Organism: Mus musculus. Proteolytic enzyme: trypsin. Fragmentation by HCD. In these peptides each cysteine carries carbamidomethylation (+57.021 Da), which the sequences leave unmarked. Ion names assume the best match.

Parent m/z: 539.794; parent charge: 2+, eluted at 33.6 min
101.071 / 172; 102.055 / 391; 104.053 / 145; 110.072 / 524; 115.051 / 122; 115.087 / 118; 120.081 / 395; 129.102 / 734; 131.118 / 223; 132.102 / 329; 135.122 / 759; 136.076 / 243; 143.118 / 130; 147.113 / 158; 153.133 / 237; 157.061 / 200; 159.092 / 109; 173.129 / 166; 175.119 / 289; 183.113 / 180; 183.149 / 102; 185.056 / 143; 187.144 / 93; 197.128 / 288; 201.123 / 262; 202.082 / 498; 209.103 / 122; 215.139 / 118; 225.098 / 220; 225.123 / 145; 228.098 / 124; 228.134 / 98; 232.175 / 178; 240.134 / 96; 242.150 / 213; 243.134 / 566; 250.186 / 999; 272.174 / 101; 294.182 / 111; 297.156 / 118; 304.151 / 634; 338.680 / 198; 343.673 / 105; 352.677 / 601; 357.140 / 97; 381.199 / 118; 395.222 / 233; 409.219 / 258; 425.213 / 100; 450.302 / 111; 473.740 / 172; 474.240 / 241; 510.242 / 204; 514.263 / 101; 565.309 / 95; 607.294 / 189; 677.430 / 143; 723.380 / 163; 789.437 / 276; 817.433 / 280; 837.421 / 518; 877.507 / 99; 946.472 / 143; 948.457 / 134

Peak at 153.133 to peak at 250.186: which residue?
Delta = 97.053; match: proline (P) (residue mass 97.053).

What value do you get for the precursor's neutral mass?
Neutral mass = 2 × (m/z − 1.00728) = 1077.573 Da.

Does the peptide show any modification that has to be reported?
Yes. Reportable: a heavy SILAC label on K10.

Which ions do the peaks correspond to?
102.055 (imm(E)), 135.122 (y1-H2O), 153.133 (y1), 185.056 (b2-NH3), 202.082 (b2), 232.175 (y2-H2O), 250.186 (y2), 395.222 (y7-NH3 2+), 450.302 (y4), 677.430 (y6), 789.437 (y7-NH3), 877.507 (y8)

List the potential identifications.
SNAENISIPK(+6.02)
Certainty: almost certain

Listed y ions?
y1, y2, y4, y6 and y8.